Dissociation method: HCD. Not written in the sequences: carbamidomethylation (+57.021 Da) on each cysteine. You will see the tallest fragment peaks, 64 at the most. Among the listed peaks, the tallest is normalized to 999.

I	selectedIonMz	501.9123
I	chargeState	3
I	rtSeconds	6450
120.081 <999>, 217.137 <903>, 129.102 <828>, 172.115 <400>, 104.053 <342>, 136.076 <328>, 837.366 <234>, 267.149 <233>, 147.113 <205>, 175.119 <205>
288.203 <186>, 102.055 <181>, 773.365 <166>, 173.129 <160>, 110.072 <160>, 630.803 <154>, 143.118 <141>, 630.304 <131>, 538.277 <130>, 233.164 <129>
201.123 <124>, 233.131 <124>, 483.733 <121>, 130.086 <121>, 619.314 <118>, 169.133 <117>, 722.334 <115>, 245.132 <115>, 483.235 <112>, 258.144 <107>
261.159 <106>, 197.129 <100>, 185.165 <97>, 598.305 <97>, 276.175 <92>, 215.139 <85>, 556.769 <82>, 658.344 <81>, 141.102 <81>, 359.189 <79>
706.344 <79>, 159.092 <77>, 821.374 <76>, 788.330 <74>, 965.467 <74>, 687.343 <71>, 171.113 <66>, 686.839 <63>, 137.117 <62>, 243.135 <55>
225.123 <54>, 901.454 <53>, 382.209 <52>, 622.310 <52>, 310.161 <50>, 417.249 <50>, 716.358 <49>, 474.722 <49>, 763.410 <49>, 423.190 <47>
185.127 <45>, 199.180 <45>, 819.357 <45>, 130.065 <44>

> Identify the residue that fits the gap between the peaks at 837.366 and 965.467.
The observed gap, 128.101, agrees with the residue mass of lysine (K), 128.095.

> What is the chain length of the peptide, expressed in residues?
12 residues long.

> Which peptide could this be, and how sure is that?
MIFFKDGLEM(ox)EK
Reliability: 0.99

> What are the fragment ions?
102.055 is immonium E, 104.053 is immonium M, 120.081 is immonium F, 129.102 is y1-H2O, 130.086 is y1-NH3, 147.113 is y1, 217.137 is a2, 245.132 is b2, 258.144 is y2-H2O, 423.190 is y3, 474.722 is y8-NH3(2+), 483.235 is y8(2+), 483.733 is y8(2+)+i, 556.769 is y9(2+), 598.305 is y10-CH4SO(2+), 630.304 is y10(2+), 630.803 is y10(2+)+i, 658.344 is y6-CH4SO, 686.839 is y11(2+), 687.343 is y11(2+)+i, 722.334 is y6, 773.365 is y7-CH4SO, 819.357 is y7-H2O, 837.366 is y7, 965.467 is y8

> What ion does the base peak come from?
m/z 120.081 represents immonium F, namely the immonium ion of phenylalanine.

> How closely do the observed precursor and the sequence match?
That is an error of +0.1 ppm, since the calculated m/z is 501.9123.